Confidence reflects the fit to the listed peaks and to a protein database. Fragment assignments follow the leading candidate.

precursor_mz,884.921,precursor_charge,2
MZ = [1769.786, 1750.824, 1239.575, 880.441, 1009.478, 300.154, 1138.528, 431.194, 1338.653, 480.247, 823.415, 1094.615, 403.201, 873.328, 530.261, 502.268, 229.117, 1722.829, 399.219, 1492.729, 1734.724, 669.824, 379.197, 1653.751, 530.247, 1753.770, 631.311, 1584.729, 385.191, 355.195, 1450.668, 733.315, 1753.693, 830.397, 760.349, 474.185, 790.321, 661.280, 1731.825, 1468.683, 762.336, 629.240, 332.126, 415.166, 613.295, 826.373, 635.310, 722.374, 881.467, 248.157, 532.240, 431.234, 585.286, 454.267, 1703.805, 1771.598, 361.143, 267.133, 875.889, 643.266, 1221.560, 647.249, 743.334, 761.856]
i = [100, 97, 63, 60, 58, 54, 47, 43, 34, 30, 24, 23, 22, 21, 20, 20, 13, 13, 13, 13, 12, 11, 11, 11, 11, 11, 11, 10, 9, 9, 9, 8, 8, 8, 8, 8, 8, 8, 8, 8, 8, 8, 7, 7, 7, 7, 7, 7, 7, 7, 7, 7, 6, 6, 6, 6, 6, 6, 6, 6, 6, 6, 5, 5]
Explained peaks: b(2) 229.117, y(2) 248.157, b(3) 300.154, internal EAM 332.126, y(3) 379.197, a(4) 403.201, b(4) 431.194, y(4) 480.247, a(5) 502.268, b(5) 530.261, b(6)-H2O 613.295, b(6) 631.311, y(12)^2 669.824, y(6) 722.374, b(7) 760.349, y(14)-H2O^2 761.856, y(7) 823.415, y(15)-H2O^2 826.373, y(8) 880.441, y(9) 1009.478, y(10) 1138.528, y(11)-H2O 1221.560, y(11) 1239.575, y(12) 1338.653
Candidate peptides:
1. VEAMVTEEGTEITMTK [99%]
Modifications: none
Calculated mass: 1767.8271 Da
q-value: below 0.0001

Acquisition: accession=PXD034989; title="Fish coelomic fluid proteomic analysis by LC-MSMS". Digestion protease: trypsin. The mass spectrometer was timsTOF Pro.